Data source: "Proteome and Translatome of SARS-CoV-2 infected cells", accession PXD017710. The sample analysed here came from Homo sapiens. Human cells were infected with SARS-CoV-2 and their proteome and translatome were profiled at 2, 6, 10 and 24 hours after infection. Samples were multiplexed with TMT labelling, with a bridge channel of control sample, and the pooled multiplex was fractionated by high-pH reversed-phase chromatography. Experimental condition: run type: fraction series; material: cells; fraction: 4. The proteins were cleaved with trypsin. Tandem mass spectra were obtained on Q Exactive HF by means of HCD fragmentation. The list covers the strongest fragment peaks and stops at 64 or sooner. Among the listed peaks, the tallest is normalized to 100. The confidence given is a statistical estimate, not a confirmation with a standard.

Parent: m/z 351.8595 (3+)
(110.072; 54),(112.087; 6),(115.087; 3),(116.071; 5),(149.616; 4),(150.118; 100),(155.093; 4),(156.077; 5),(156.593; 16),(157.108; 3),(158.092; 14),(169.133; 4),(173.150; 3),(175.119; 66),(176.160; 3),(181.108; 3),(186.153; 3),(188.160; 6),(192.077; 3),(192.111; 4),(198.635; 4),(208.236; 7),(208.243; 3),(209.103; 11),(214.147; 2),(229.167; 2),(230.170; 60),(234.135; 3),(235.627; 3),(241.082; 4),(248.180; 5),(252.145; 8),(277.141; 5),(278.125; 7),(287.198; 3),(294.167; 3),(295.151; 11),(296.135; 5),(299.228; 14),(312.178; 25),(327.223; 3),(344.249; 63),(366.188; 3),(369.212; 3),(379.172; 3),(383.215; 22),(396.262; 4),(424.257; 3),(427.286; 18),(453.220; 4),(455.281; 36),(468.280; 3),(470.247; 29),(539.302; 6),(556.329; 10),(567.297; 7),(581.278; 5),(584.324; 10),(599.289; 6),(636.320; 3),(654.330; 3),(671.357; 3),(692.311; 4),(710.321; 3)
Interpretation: (+229.16)-PQESAHR - 0.90
Modifications: a TMT 6/10/11-plex tag on the N-terminus | Elemental formula: C41[13C]4H73N14[15N]O14 | Precursor mass error: +0.1 ppm | Explained intensity: 63% | Order not shown by the fragments: none
Assignments: {"110.072": "imm. H", "112.087": "imm. R-17", "156.593": "y2^2", "157.108": "y1-18", "158.092": "y1-17", "175.119": "y1", "181.108": "AH-28 internal", "192.111": "y3^2", "209.103": "AH internal", "230.170": "cleaved tag", "235.627": "y4^2", "278.125": "SAH-18 internal", "294.167": "y2-18", "295.151": "y2-17", "296.135": "SAH internal", "299.228": "a1", "312.178": "y2", "327.223": "b1", "366.188": "y3-17", "383.215": "y3", "427.286": "a2", "453.220": "y4-17", "455.281": "b2", "470.247": "y4", "556.329": "a3", "567.297": "b3-17", "581.278": "y5-18", "584.324": "b3", "599.289": "y5", "654.330": "b4-17", "671.357": "b4", "710.321": "y6-17"}